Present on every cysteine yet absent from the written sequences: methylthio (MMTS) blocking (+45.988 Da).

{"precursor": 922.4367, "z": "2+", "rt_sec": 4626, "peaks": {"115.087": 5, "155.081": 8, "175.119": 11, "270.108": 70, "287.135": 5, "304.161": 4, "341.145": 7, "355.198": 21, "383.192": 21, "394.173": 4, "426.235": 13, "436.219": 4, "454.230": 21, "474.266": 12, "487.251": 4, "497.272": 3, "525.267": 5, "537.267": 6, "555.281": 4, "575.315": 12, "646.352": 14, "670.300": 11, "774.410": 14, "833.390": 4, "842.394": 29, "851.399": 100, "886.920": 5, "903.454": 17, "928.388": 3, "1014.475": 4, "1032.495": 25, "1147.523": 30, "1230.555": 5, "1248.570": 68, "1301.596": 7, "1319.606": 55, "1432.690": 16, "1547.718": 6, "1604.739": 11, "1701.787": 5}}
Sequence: AAPGDLATDEEQATGLER (confident, 99%)
Modified residues: none
Elemental formula: C75H122N22O32
Precursor mass error: -0.4 ppm
Share of listed intensity explained: 90%
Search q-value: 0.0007
Source protein: Cytochrome c oxidase subunit 5B, mitochondrial (COX5B, A0A8V0Z2Y8)
Position in protein: 107-124
Observed mass: 1842.859 Da
Cleavage: one end was not made by the enzyme
Fragment assignments: 851.40 -> y16++, 270.11 -> internal PGD, 1248.57 -> y11, 1319.61 -> y12, 1147.52 -> y10, 842.39 -> y16-H2O++, 1032.50 -> y9, 383.19 -> internal PGDL, 454.23 -> internal PGDLA, 903.45 -> y8, 1432.69 -> y13, 774.41 -> y7, 646.35 -> y6, 474.27 -> y4, 575.32 -> y5, 1604.74 -> y15, 175.12 -> y1, 155.08 -> internal PG, 341.15 -> internal APGD, 1301.60 -> y12-H2O, 1547.72 -> y14, 525.27 -> b6, 287.14 -> y2-NH3, 886.92 -> y17++, 115.09 -> a2, 1701.79 -> y16, 1230.56 -> y11-H2O, 304.16 -> y2, 394.17 -> b5-H2O, 555.28 -> internal PGDLAT, 497.27 -> a6

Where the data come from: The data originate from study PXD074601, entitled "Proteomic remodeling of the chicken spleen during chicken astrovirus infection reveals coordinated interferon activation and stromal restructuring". The biological source of the sample is Gallus gallus. Recorded for this sample: strain: specific-pathogen-free White Leghorn; material: spleen; time: 4 days post-infection. Proteins were cut into peptides with trypsin. The mass spectrometer used for acquisition was Q Exactive.